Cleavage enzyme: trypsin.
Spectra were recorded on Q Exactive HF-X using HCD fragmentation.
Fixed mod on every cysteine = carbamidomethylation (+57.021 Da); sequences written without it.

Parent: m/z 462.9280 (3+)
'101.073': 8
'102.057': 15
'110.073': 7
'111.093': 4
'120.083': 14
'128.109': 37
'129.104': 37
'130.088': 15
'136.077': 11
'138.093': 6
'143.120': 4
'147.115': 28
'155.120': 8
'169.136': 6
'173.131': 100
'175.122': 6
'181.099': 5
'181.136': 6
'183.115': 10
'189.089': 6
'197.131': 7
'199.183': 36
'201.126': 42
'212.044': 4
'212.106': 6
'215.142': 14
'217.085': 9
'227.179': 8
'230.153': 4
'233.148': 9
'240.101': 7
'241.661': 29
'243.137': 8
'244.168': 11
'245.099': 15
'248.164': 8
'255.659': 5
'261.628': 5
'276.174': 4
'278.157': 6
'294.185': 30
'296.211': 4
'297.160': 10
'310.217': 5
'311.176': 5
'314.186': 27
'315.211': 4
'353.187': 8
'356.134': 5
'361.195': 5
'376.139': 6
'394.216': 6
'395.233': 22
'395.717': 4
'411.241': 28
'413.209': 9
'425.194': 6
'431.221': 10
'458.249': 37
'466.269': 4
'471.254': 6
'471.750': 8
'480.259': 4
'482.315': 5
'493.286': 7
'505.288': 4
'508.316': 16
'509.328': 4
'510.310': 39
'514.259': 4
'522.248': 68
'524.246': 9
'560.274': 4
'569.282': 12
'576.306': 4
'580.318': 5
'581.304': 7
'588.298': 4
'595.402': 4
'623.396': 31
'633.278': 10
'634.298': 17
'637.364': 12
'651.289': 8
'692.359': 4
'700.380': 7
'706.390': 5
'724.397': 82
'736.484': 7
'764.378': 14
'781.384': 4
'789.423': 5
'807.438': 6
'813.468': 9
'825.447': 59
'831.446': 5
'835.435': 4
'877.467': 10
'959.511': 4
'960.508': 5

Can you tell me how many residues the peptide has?
Peptide length = 12 residues.

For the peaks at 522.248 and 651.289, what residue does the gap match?
The step is 129.041; glutamate (E) has residue mass 129.043 and matches it.

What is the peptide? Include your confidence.
KANPVILEPM[Oxidation]MK
P(correct): 0.90
Also possible: KANPVILEPMM[Oxidation]K (confidence 0.05)
The site of the modification is ambiguous.

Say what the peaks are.
Imm-E at 102.057 | y1-H2O at 129.104 | y1-NH3 at 130.088 | y1 at 147.115 | b2-NH3 at 183.115 | b5^2 at 255.659 | y4^2 at 261.628 | y2 at 278.157 | b3-NH3 at 297.160 | internal PVI at 310.217 | internal NPV at 311.176 | b3 at 314.186 | y3-CH4SO at 361.195 | internal PM[Oxidation]M at 376.139 | b4-NH3 at 394.216 | b4 at 411.241 | y3 at 425.194 | y4-CH4SO at 458.249 | y8-NH3^2 at 480.259 | a5 at 482.315 | b5-NH3 at 493.286 | b5 at 510.310 | y4 at 522.248 | a6 at 595.402 | b6 at 623.396 | y5-H2O at 633.278 | y5 at 651.289 | y6-CH4SO at 700.380 | b7 at 736.484 | y6 at 764.378 | y7-CH4SO at 813.468 | y7 at 877.467 | y8-NH3 at 959.511 | y8-NH3 isotope at 960.508
Likely interfering peptide: VTSELTFK, charge 2, m/z 462.76; its peaks: b2 at 201.126 | y2 at 294.185 | y3 at 395.233 | y4 at 508.316 | y5 at 637.364 | y6 at 724.397 | y7 at 825.447